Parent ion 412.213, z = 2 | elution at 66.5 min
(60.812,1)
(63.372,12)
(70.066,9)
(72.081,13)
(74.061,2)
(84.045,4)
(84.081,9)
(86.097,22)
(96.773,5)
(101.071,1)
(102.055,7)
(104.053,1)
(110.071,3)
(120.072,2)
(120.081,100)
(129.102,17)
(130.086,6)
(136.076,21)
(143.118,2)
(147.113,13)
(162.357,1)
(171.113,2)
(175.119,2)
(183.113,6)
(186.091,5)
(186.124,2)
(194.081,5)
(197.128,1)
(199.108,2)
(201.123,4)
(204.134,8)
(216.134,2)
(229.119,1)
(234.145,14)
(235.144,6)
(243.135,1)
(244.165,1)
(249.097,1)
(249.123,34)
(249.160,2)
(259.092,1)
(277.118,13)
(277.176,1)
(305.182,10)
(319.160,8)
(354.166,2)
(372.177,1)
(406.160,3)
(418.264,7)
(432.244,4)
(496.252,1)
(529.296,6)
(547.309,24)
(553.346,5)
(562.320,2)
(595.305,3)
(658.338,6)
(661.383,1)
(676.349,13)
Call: FEELTGK (0.99)
Calculated monoisotopic mass: 822.4123 Da
Share of listed intensity explained: 68%
Neutral mass: 822.411 Da
Stretches of unproven order: none
Peak identities: 147.113 is y1+; 204.134 is y2+; 305.182 is y3+; 418.264 is y4+; 547.309 is y5+; 676.349 is y6+; 277.118 is b2+; 406.160 is b3+; 129.102 is y1-H2O+; 130.086 is y1-NH3+; 186.124 is y2-H2O+; 201.123 is y4-NH3++; 529.296 is y5-H2O+; 658.338 is y6-H2O+; 249.123 is a2+; 243.135 is EL internal; 259.092 is EE internal; 354.166 is EEL-H2O internal; 372.177 is EEL internal; 74.061 is immonium T; 84.045 is immonium E-H2O; 84.081 is immonium K-NH3; 86.097 is immonium L/I; 102.055 is immonium E; 120.081 is immonium F

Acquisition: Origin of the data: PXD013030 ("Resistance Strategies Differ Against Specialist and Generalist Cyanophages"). Sample details: organism: Synechococcus; treatment: cyanophage infection. Proteins were digested with trypsin. Spectra were recorded on Q Exactive using HCD fragmentation.